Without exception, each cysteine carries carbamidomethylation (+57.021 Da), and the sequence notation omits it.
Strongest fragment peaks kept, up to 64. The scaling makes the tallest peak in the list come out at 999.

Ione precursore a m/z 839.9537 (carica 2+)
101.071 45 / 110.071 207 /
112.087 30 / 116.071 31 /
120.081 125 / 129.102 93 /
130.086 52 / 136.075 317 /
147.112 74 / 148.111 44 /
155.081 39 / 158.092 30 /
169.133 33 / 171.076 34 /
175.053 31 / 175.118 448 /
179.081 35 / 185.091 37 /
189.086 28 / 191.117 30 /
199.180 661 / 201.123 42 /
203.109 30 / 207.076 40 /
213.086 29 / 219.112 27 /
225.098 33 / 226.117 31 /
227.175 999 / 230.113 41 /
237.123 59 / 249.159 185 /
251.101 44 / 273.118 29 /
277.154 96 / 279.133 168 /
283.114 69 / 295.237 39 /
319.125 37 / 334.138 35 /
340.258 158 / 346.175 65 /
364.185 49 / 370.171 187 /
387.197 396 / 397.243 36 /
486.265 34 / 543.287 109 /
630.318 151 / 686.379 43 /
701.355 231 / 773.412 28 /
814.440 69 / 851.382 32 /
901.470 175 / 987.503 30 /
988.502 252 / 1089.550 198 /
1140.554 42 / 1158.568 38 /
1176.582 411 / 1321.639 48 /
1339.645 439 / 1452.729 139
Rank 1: LLIYSTSSLASGVPDR 0.99
Molecular formula: C74H123N19O25 | Calculated monoisotopic mass: 1677.8938 Da | Matched intensity: 79% | Backbone bonds with an ion: 13 of 15 | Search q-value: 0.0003 | From protein: Ig-like domain-containing protein (ENSRNOG00000070183, A0A8I6A0D4)
Fragment matches:
* 227.175 = b2
* 199.180 = a2
* 175.118 = y1
* 1339.645 = y13
* 1176.582 = y12
* 387.197 = y3
* 136.075 = Imm-Y
* 988.502 = y10
* 701.355 = y7
* 1089.550 = y11
* 370.171 = y3-NH3
* 249.159 = internal-IY-CO
* 901.470 = y9
* 340.258 = b3
* 630.318 = y6
* 1452.729 = y14
* 543.287 = y5
* 277.154 = internal-IY
* 814.440 = y8
* 346.175 = internal-IYS-H2O
* 364.185 = internal-IYS
* 1321.639 = y13-H2O
* 251.101 = internal-YS
* 201.123 = internal-SL
* 1158.568 = y12-H2O
* 185.091 = internal-PD-CO
* 171.076 = internal-ST-H2O
* 486.265 = y4
* 158.092 = y1-NH3
* 112.087 = Imm-R-NH3
* 273.118 = y2-NH3
* 213.086 = internal-PD
* 189.086 = internal-ST

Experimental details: The sample under study is from Rattus norvegicus. Scent marks, urine or clitoral gland extracts diluted in 25 mM ammonium bicarbonate, in-solution trypsin digestion; nanoLC C18 (50 cm) 3-40% acetonitrile gradient, Q Exactive or Q Exactive HF, DDA top-10 HCD, label-free quantification. Experimental condition: method: nanoLC-MS/MS, data-dependent acquisition, label-free. Proteolytic enzyme: trypsin.